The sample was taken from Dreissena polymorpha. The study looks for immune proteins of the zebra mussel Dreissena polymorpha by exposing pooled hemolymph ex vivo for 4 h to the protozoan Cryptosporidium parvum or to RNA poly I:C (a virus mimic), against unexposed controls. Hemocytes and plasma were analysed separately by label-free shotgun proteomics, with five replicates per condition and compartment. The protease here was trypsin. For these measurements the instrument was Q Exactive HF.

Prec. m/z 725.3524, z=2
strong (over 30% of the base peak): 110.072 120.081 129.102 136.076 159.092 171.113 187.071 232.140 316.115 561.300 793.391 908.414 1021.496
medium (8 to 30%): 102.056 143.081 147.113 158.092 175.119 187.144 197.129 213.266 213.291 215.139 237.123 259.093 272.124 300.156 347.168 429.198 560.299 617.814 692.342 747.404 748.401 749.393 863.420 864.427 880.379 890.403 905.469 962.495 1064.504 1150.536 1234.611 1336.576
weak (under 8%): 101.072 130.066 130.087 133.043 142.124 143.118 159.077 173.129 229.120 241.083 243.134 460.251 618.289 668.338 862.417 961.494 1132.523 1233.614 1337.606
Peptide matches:
#1 LGEELDTMTLDGR (90%)
Modifications: none
Theoretical neutral mass: 1448.6817 Da
Error: +5.9 ppm
Backbone bonds with an ion: 11 of 12
From protein: Cytosolic fatty-acid binding proteins domain-containing protein (DPMN_011595, A0A9D4N6F4)
Residues: 71-83
Order not fixed by the main ion series: L1-G2
Interpreted peaks: y1 175.119, y2 232.140, y3 347.168, y4 460.251, y5 561.300, y6 692.342, y7 793.391, y8 908.414, y9 1021.496, y10 1150.536, b2 171.113, b3 300.156, b4 429.198, y1-NH3 158.092, y8-H2O 890.403, y10-H2O 1132.523, a2 143.118, internal GE-CO 159.077, internal GE 187.071, internal TL-CO 187.144, internal TL-H2O 197.129, internal TL 215.139, internal LD 229.120, internal EE-H2O 241.083, internal EL 243.134, internal EE 259.093, internal GEE 316.115, imm(E) 102.056